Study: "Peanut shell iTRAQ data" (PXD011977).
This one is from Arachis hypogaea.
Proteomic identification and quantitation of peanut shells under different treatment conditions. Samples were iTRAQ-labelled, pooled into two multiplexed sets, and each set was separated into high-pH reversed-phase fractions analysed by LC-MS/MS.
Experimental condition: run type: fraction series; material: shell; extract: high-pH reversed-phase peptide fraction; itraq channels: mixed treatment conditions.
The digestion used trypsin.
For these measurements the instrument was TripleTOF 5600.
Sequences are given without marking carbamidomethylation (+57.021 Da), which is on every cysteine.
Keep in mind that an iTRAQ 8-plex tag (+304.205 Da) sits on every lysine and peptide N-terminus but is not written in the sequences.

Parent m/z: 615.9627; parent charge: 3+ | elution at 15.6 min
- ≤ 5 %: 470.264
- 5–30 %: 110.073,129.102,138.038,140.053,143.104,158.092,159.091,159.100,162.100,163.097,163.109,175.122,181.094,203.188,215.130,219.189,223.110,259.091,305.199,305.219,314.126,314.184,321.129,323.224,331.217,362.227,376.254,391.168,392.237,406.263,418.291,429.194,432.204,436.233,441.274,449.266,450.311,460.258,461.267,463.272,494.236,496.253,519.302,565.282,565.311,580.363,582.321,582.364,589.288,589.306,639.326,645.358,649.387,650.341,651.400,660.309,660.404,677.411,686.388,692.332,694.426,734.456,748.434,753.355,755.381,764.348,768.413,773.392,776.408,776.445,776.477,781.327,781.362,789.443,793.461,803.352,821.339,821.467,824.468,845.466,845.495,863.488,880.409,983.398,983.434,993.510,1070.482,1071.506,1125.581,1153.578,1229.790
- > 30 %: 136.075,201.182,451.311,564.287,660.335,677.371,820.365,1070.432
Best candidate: SGDLVSYCAEEGVR (99%)
Modifications: only the fixed ones | Molecular formula: C70[13C]7H124N21[15N]O28S | Theoretical neutral mass: 1844.8881 Da | Explained intensity: 33%
Marked peaks: 136.075 immonium Y, 158.092 y1-NH3, 175.122 y1, 314.184 y3-NH3, 449.266 b2, 460.258 y4, 564.287 b3, 589.288 y5, 649.387 a4, 660.335 y6, 677.371 b4, 776.445 b5, 820.365 y7, 845.466 b6-H2O, 863.488 b6, 983.434 y8